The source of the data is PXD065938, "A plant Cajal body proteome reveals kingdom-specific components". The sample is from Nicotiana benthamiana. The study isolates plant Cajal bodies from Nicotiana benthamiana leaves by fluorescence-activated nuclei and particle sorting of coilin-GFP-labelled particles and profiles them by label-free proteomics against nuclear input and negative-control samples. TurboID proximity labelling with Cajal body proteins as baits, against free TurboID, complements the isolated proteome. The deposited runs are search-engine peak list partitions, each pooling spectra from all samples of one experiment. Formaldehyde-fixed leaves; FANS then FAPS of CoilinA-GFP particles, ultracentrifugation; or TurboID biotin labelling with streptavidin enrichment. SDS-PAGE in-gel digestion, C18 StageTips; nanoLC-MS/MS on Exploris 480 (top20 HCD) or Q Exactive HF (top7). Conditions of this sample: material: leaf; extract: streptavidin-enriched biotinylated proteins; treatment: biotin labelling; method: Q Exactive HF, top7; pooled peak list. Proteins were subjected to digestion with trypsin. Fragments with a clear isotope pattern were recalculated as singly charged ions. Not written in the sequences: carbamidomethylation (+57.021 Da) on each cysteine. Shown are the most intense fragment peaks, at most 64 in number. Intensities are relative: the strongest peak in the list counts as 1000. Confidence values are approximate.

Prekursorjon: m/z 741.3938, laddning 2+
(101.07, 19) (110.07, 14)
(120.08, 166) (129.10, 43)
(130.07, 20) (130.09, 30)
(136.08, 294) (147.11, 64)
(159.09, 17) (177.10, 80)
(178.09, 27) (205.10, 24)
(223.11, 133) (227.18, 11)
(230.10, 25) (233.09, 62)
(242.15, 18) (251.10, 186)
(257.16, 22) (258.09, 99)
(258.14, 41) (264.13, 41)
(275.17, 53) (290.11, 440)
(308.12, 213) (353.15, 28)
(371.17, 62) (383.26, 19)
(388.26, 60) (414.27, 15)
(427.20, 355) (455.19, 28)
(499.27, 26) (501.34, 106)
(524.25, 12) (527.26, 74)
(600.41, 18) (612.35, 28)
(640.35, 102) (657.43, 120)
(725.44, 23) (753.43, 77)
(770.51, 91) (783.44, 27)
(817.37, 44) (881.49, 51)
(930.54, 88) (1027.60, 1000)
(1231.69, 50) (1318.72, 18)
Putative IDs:
1. YSGFPCLGVLLQK [99%]
Chemical formula: C69H108N16O18S; Precursor error: -1.2 ppm; Intensity explained: 90%; Measured neutral mass: 1480.773 Da
Peak identities:
y1	147.11
y2	275.17
y3	388.26
y4	501.34
y5	600.41
y6	657.43
y7	770.51
y8	930.54
y9	1027.60
y11	1231.69
y12	1318.72
b2	251.10
b3	308.12
b4	455.19
y1-H2O	129.10
y1-NH3	130.09
y2-H2O	257.16
y2-NH3	258.14
b2-H2O	233.09
b3-H2O	290.11
a2	223.11
a4	427.20
int. GF-CO	177.10
int. GF	205.10
int. LL	227.18
int. PC-CO	230.10
int. LQ	242.15
int. PC	258.09
int. PCL	371.17
int. LGVL	383.26
int. PCLGV	527.26
int. PCLGVL	640.35
imm(Q)	101.07
imm(F)	120.08
imm(Y)	136.08